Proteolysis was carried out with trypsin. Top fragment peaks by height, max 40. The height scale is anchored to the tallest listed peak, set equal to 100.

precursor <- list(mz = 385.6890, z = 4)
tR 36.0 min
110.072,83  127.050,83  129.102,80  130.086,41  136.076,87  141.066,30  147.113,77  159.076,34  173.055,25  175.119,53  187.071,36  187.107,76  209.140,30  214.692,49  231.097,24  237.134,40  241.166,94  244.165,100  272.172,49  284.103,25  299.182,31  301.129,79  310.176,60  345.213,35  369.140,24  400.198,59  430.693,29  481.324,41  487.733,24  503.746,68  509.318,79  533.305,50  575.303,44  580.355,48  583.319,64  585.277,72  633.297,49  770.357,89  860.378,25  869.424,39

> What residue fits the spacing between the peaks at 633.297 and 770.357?
Delta = 137.060; match: histidine (H) (residue mass 137.059).

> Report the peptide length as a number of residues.
Residues: 13.

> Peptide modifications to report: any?
None to report.

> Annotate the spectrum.
- 110.072: immonium H
- 129.102: a2+
- 130.086: y1-NH3+
- 136.076: immonium Y
- 147.113: y1+
- 310.176: y2+
- 400.198: internal VYH
- 503.746: y8++
- 585.277: y9++
- 633.297: y5+
- 770.357: y6+
- 869.424: y7+

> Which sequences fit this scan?
1. VGDVYHVHGHEYK (0.99)

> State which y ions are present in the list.
y1, y2, y5, y6, y7, y8 and y9.

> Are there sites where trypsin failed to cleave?
No missed sites.

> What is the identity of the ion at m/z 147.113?
m/z 147.113 is labelled y1+, which refers to the last residue (K), charge 1+.